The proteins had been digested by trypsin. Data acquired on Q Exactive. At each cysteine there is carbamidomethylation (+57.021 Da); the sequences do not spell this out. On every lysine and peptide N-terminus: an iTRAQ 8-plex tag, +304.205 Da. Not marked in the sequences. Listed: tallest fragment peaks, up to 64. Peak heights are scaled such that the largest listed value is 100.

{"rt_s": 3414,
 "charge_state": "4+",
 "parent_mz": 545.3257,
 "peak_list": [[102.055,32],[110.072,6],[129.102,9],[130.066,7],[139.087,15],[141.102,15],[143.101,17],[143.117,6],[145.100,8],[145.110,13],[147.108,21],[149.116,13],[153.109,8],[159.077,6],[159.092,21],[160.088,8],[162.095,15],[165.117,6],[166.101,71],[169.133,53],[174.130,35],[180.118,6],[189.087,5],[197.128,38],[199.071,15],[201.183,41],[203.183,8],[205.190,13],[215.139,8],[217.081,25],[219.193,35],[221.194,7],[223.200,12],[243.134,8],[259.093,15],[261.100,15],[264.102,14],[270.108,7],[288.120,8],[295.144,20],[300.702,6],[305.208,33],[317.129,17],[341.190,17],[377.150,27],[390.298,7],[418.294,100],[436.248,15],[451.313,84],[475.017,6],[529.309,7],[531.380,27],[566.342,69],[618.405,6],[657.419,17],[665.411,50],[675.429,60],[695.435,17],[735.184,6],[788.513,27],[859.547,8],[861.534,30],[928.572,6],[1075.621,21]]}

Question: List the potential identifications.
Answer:
1. IISGLASELEPVVDK [99%]

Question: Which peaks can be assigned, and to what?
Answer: E immonium (102.055); int. ASE-H2O (270.108); int. ASE (288.120); cleaved tag (305.208); a_1 (390.298); b_1 (418.294); y_1 (451.313); b_2 (531.380); y_2 (566.342); b_3 (618.405); b_4-H2O (657.419); y_3 (665.411); b_4 (675.429); b_5 (788.513); b_6 (859.547); y_5 (861.534); b_7-H2O (928.572); b_8 (1075.621)

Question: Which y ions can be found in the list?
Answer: y1, y2, y3 and y5.

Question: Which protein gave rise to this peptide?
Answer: 14kDa apolipoprotein (Q6SXN7), residues 85 to 99.